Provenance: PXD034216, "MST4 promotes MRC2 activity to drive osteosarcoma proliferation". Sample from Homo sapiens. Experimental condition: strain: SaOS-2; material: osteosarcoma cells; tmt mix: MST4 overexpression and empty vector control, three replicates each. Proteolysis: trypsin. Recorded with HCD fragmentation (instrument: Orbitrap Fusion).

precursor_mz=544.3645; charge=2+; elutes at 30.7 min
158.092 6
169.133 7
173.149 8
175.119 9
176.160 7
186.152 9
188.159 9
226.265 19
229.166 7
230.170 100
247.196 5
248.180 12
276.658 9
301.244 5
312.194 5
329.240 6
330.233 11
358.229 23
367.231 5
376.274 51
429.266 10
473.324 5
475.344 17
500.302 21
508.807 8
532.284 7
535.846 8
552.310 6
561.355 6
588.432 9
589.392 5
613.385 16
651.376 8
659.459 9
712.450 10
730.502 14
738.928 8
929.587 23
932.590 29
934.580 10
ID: (tmt)-AGALAVK(tmt), more likely than not; alternatively (tmt)-AGAALVK(tmt), less likely
Two adjacent residues could be the other way round.
Measured neutral mass: 1086.714 Da
Fragment matches (top candidate):
intact tag: 230.170
y4++: 330.233
b2: 358.229
y1: 376.274
b3: 429.266
y2: 475.344
prec-NH3++: 535.846
b5: 613.385
y4: 659.459
b6: 712.450
y5: 730.502